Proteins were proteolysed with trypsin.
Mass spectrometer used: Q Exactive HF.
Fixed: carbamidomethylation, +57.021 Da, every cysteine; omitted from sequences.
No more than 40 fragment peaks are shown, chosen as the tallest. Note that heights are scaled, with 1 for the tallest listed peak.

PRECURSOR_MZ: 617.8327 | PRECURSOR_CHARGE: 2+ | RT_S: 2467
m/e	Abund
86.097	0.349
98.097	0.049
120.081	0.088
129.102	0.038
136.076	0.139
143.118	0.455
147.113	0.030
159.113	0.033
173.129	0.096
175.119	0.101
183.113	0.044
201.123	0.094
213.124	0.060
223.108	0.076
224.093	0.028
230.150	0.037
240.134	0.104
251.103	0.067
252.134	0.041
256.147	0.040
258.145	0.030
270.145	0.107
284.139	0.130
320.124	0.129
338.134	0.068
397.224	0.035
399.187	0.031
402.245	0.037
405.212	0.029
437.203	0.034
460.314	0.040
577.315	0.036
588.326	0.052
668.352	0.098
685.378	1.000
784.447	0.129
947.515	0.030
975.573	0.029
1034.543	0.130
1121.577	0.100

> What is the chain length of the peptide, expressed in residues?
It has 10 residues.

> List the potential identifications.
ISSYVPWINR, very high

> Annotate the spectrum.
175.119: y1 +R; 402.245: y3 +IN; 588.326: y4 +W; 685.378: y5 +P; 784.447: y6 +V; 947.515: y7 +Y; 1034.543: y8 +S; 1121.577: y9 +S; 201.123: b2 +IS; 668.352: y5-NH3; 183.113: b2-H2O; 270.145: b3-H2O; 173.129: a2; 223.108: internal SY-CO; 251.103: internal SY; 256.147: internal PW-CO; 284.139: internal PW; 320.124: internal SSY-H2O; 338.134: internal SSY; 397.224: internal PWI; 437.203: internal SSYV; 86.097: imm L/I; 136.076: imm Y

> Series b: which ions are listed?
b2.

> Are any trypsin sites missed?
None.

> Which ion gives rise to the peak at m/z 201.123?
The peak at m/z 201.123 is b2: the first 2 residues (IS), charge 1+.

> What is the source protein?
Mast cell protease 4 (Mcpt4, P21812), residues 232 to 241.